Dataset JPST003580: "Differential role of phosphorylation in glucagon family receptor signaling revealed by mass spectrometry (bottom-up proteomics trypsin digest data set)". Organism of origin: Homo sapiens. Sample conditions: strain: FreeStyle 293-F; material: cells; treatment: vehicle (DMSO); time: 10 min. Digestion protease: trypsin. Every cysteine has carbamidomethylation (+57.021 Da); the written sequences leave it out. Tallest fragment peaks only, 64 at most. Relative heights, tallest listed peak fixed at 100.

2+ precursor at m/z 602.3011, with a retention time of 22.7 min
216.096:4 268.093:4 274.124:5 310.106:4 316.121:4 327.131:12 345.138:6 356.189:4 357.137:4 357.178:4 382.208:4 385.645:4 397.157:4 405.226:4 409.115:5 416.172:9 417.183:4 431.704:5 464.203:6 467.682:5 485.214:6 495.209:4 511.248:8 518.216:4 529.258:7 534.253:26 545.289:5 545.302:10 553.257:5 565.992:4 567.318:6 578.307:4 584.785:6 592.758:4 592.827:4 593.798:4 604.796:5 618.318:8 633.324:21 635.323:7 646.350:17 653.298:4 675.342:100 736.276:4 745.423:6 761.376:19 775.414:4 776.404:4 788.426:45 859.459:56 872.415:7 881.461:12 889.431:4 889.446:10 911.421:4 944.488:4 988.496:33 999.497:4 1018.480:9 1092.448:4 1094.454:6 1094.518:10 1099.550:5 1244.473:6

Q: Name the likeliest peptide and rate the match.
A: NTEAIGNEVTR (almost certain)

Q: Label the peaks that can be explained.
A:
ion	m/z
y5	618.318
y6	675.342
y7	788.426
y8	859.459
y9	988.496
y10²⁺	545.289
b2	216.096
b3	345.138
b4	416.172
b5	529.258
b3-H2O	327.131
b5-H2O	511.248
b9-NH3	911.421
precursor-NH3²⁺	593.798
int AIGN	356.189

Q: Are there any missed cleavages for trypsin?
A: Zero missed sites.